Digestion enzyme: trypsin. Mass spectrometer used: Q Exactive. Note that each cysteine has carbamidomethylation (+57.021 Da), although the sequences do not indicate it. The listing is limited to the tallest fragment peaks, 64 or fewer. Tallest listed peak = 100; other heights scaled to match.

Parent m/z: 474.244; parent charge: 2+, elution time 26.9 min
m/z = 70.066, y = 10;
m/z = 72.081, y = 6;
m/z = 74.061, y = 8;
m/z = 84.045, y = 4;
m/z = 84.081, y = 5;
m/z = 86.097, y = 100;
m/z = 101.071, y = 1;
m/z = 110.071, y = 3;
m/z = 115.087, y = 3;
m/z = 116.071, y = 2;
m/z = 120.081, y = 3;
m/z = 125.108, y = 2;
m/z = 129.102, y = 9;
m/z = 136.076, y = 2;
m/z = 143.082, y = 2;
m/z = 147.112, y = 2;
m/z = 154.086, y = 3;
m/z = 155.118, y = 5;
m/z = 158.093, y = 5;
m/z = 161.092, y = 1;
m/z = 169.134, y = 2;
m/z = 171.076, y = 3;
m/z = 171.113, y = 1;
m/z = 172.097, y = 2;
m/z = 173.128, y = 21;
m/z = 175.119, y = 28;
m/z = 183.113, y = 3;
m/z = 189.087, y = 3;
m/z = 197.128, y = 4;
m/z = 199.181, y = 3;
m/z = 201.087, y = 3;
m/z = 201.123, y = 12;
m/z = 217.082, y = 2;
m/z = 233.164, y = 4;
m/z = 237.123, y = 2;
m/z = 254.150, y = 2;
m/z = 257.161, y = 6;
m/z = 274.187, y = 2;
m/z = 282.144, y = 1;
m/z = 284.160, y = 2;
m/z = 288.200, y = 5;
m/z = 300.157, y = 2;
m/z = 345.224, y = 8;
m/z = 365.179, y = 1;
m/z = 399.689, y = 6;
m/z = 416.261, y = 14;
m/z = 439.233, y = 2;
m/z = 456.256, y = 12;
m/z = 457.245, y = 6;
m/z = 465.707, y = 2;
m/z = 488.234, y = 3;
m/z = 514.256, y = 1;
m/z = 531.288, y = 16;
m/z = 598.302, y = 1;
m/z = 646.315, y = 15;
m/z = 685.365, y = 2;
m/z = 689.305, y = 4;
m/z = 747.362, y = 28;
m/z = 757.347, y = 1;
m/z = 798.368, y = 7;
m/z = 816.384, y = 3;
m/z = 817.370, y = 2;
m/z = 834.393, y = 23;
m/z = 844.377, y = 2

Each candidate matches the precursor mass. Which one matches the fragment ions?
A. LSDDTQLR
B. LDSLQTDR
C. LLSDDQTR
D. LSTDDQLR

Candidate D: LSTDDQLR.

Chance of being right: 0.99
Explained peaks: 74.061 [imm T] | 84.045 [imm Q-NH3] | 86.097 [imm L/I] | 101.071 [imm Q] | 158.093 [y1-NH3] | 161.092 [internal-ST-CO] | 171.076 [internal-ST-H2O] | 173.128 [a2] | 175.119 [y1] | 183.113 [b2-H2O] | 189.087 [internal-ST] | 201.123 [b2] | 217.082 [internal-TD] | 284.160 [b3-H2O] | 288.200 [y2] | 365.179 [y6-H2O++] | 416.261 [y3] | 514.256 [y4-NH3] | 531.288 [y4] | 646.315 [y5] | 747.362 [y6] | 816.384 [y7-H2O] | 817.370 [y7-NH3] | 834.393 [y7]